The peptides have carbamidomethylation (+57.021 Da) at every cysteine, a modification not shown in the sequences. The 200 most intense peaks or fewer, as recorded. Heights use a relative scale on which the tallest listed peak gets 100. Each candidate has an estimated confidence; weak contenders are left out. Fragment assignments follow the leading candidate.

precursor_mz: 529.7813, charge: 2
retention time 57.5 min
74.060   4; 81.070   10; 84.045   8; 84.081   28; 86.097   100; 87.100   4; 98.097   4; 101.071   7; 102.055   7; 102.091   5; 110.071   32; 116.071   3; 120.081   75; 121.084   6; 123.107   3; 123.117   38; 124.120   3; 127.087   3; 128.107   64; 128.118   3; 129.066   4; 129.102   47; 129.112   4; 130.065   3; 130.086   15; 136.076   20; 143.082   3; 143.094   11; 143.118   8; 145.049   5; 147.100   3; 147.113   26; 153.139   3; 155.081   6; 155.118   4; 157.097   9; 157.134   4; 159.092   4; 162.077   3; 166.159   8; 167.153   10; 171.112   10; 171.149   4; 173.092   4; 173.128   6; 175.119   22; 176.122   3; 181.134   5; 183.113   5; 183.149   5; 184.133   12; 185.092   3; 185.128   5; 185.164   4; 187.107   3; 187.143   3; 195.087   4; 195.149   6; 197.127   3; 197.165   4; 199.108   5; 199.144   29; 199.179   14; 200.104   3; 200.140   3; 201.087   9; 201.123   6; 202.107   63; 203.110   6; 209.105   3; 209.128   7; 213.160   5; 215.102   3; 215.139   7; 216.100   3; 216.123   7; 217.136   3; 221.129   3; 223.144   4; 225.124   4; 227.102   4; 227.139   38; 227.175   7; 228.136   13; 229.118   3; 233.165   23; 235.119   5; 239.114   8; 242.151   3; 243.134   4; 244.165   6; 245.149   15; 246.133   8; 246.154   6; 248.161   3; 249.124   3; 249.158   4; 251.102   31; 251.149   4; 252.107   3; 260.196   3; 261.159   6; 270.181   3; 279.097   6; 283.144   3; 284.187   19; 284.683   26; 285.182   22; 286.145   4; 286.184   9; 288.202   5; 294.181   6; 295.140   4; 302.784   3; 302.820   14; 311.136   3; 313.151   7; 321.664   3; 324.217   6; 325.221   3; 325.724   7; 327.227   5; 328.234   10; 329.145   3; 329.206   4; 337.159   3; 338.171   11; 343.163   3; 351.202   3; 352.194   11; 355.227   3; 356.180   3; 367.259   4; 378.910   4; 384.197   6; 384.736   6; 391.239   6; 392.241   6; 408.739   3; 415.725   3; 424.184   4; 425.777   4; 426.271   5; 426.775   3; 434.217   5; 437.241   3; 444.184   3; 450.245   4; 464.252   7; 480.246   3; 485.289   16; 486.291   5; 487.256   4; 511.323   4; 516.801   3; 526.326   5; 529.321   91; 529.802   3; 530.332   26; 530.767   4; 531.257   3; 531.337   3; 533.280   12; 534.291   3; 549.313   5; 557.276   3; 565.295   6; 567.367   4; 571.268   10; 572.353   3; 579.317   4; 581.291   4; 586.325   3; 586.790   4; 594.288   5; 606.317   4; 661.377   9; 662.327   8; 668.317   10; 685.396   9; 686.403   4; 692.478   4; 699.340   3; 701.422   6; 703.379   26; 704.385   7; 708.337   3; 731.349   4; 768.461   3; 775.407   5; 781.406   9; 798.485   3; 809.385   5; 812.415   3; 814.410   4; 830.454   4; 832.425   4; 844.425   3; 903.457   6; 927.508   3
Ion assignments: y1 +K 147.113; y2 +L 260.196; y3 +M 391.239; y5 +SQ 606.317; y6 +P 703.379; y6(2+) 352.194; y7 +E 832.425; y8 +A 903.457; b2 +(ac)-LA 227.139; b3 +E 356.180; b6 +PSQ 668.317; y1-H2O 129.102; y1-NH3 130.086; y7-H2O 814.410; b2-H2O 209.128; b3-H2O 338.171; a1 128.107; a2 199.144; internal PSQ-H2O 295.140; internal PSQ 313.151; internal PSQML 557.276; immonium E-H2O 84.045; immonium K-NH3 84.081; immonium L/I 86.097; immonium Q 101.071; immonium E 102.055; immonium L/I iso1 87.100; y6 iso1 704.385
What it could be:
- (ac)-LAEPSQMLK	0.70
Measured neutral mass: 1057.548 Da

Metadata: Organism of origin: Mus musculus. Digestion: trypsin. Fragmentation used: HCD.